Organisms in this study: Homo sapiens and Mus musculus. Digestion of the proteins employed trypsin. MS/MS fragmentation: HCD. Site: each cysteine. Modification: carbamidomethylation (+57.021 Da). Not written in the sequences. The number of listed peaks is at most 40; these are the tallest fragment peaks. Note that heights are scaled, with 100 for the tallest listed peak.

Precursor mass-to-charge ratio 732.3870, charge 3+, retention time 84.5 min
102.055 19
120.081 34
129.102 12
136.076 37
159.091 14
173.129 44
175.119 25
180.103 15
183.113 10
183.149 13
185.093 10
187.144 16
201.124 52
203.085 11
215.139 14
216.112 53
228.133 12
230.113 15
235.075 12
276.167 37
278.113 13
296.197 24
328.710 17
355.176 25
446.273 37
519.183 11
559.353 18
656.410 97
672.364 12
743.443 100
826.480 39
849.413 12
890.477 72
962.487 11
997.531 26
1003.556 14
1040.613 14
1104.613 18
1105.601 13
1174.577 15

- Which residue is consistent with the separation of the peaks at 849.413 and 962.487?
  The gap comes to 113.074. The residue that fits is leucine or isoleucine (L/I), residue mass 113.084.

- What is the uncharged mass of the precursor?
  From (m/z − 1.00728) × 3 we get 2194.139 Da.

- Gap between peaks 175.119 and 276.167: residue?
  For a gap of 101.048, the match is threonine (T), with residue mass 101.048.

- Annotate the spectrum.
  175.119 y1, 276.167 y2, 446.273 y4, 559.353 y5, 656.410 y6, 328.710 y6++, 743.443 y7, 890.477 y8, 1003.556 y9, 1104.613 y10, 201.124 b2, 849.413 b8, 962.487 b9, 826.480 y8-CH4SO, 1040.613 y10-CH4SO, 183.113 b2-H2O, 296.197 b3-H2O, 1174.577 b11-H2O, 173.129 a2, 185.093 internal SP, 187.144 internal TL-CO, 215.139 internal TL, 228.133 internal NL, 235.075 internal M[+15.9949]S, 278.113 internal NY, 102.055 immonium E, 136.076 immonium Y

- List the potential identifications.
  LSISGNYNLETLM[+15.9949]SPLGITR
Match probability: 99%

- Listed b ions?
  b2, b8 and b9.

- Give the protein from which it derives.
  Alpha-1-antitrypsin 1-5 (Serpina1e, Q00898, Mus musculus), residues 309 to 328.

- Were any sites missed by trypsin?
  No site was missed.